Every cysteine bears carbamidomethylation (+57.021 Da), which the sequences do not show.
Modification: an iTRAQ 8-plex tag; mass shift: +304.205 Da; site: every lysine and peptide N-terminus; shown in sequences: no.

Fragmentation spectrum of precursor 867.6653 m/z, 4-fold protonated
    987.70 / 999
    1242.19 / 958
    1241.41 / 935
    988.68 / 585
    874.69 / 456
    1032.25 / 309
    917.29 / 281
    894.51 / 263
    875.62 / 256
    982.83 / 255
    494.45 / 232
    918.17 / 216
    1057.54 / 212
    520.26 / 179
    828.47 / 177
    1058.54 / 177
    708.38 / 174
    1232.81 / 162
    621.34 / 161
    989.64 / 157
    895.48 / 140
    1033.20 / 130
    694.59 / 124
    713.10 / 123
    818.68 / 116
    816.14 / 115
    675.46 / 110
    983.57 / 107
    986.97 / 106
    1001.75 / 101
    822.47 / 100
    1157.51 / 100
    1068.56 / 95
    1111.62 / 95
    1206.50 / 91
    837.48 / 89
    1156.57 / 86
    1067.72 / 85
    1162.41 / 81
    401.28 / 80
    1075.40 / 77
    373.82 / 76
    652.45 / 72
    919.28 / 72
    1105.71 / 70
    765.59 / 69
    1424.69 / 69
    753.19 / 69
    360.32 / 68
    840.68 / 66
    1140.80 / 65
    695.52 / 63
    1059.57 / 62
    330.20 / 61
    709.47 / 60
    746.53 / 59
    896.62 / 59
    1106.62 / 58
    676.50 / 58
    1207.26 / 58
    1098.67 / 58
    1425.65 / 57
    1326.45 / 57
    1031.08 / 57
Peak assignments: y3 = 360.32, b5^2+ = 373.82, b7^2+ = 494.45, y4 = 520.26, y5 = 621.34, b4 = 675.46, b4 isotope = 676.50, y6 = 708.38, y6 isotope = 709.47, b5 = 746.53, y14^2+ = 818.68, y7 = 837.48, b6 = 874.69, b6 isotope = 875.62, y8 = 894.51, y8 isotope = 895.48, b15^2+ = 917.29, y17^2+ = 982.83, b7 = 987.70, b7 isotope = 988.68, y18^2+ = 1032.25, y9 = 1057.54, y9 isotope = 1058.54, y19^2+ or b8-NH3 = 1067.72, b18^2+ = 1075.40, y10 = 1156.57, b20^2+ = 1206.50, y22^2+ = 1241.41
Best match: ALADAQIPYSAVEQACVGYVYGESTCGQR
P(correct): 99%
Modified residues: only the fixed ones
Molecular formula: C142[13C]7H231N40[15N]O50S2
Calculated monoisotopic mass: 3466.6440 Da
Precursor error: -3.4 ppm
Share of listed intensity explained: 61%
Bonds covered: 16 of 28
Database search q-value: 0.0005
Source protein: Sterol carrier protein 2 (Scp2, A6JYU0)
Location: 46-74
Measured neutral mass: 3466.632 Da
Stretches of unproven order: A1-D4, P8-A11, E13-A15, C16-G18, G27-R29

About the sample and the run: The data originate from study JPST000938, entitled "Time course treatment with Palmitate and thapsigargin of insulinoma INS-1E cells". The sample derives from Rattus rattus. Conditions of this sample: material: INS-1E insulinoma cells; strain: INS-1E. The proteins were cleaved with trypsin. For these measurements the instrument was LTQ Orbitrap Velos and fragmentation was done by CID. Low-resolution MS/MS; allow 0.5 m/z on fragment masses.